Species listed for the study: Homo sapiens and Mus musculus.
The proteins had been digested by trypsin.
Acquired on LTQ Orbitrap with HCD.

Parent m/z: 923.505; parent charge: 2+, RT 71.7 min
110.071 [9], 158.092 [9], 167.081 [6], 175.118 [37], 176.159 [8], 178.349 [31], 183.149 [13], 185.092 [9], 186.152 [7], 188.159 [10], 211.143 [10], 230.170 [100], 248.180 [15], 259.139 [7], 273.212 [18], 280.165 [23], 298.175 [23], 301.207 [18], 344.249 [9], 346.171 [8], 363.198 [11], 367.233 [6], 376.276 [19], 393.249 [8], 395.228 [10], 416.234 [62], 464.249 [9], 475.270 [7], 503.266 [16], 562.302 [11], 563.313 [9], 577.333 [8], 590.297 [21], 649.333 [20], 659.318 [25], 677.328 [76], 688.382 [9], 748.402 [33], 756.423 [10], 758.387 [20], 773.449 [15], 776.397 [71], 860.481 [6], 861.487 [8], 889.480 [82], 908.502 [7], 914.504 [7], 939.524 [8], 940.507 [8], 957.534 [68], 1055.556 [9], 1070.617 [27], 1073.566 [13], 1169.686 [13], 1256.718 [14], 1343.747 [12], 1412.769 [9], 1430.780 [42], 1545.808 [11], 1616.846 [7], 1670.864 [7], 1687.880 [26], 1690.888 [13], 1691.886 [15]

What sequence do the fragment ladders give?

A precursor at m/z 923.505 with charge 2+ means a neutral mass of 1844.995 Da.

y ladder, starting at 19.018 for water plus a proton, read from the C-terminus:
y1 175.118: +156.100 = R
y3 363.198: +188.080 = a gap that fits G + M, or S + T (order open)
y5 563.313: +200.115 = a gap that fits L/I + S, or T + V (order open)
y7 773.449: +210.136 = a gap that fits L/I + P (order open)
y8 860.481: +87.032 = S
y9 957.534: +97.053 = P
y10 1070.617: +113.083 = L/I
y11 1169.686: +99.069 = V
y12 1256.718: +87.032 = S
y13 1343.747: +87.029 = S
y14 1430.780: +87.033 = S
y15 1545.808: +115.028 = D
Interval from the last y ion to the full peptide (MH+): 300.19 = A with the terminal +229.16

b ladder as read from the N-terminus, with a proton (1.007) as the base:
b1 301.207: +300.200 = A with the terminal +229.16
b2 416.234: +115.027 = D
b3 503.266: +87.032 = S
b4 590.297: +87.031 = S
b5 677.328: +87.031 = S
b6 776.397: +99.069 = V
b7 889.480: +113.083 = L/I
b9 1073.566: +184.086 = a gap that fits P + S (order open)

That gives (+229.16)-ADSSSVLPS{210.136}{200.115}{188.080}R; these steps do not settle the rest. L = Leu or Ile.

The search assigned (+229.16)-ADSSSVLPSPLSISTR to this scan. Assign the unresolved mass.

210.136: PL, 210.137 by calculation
200.115: SI, 200.116 by calculation
188.080: ST, 188.080 by calculation
Peptide mass: 1845.005 Da (calculated).

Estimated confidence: 0.99
Assignments: y1-NH3 at 158.09, int(PS-H2O) at 167.08, y1 at 175.12, int(LP-CO) at 183.15, int(PS) at 185.09, int(LP) at 211.14, intact tag at 230.17, y2-NH3 at 259.14, a1 at 273.21, int(LPS-H2O) at 280.17, int(LPS) at 298.18, b1 at 301.21, y3-NH3 at 346.17, y3 at 363.20, int(LPSP) at 395.23, b2 at 416.23, a3 at 475.27, b3 at 503.27, a4 at 562.30, y5 at 563.31, b4 at 590.30, a5 at 649.33, b5-H2O at 659.32, b5 at 677.33, a6 at 748.40, y7-NH3 at 756.42, b6-H2O at 758.39, y7 at 773.45, b6 at 776.40, y8 at 860.48, a7 at 861.49, b7 at 889.48, p-H2O(2+) at 914.50, y9-H2O at 939.52, y9-NH3 at 940.51, y9 at 957.53, b9-H2O at 1055.56, y10 at 1070.62, b9 at 1073.57, y11 at 1169.69, y12 at 1256.72, y13 at 1343.75, y14-H2O at 1412.77, y14 at 1430.78, y15 at 1545.81